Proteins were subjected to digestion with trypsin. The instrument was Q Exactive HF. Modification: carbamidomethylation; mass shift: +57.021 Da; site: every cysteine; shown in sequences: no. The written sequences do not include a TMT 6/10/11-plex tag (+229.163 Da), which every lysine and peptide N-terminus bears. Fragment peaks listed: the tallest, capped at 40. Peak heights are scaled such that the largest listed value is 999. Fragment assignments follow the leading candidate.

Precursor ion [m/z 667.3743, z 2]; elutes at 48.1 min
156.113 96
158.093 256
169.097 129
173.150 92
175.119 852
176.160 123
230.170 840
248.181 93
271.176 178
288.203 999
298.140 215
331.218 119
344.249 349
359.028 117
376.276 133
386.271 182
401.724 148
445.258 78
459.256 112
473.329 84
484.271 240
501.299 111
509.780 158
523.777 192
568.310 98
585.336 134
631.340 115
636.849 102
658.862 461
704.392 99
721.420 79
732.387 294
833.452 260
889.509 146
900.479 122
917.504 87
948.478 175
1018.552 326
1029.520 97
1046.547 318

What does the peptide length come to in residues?
9 residues.

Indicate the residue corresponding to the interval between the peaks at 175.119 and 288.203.
Difference 113.084, in line with leucine or isoleucine (L/I) (residue mass 113.084).

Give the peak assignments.
y1 175.119; y2 288.203; y5 585.336; y7 833.452; y8 948.478; b1 386.271; b2 501.299; b6 917.504; b6^2+ 459.256; b7 1046.547; b7^2+ 523.777; y1-17 158.093; y2-17 271.176; y5-17 568.310; b2-17 484.271; b3-17 631.340; b4-17 732.387; b6-17 900.479; b7-17 1029.520; a6 889.509; a7 1018.552; parent-17^2+ 658.862; internal PA 169.097; internal PAE 298.140; cleaved tag 230.170

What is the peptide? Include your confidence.
RDFTPAELR, 99%

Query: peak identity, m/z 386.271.
At m/z 386.271: b1, corresponding to the first residue (R), charge 1+.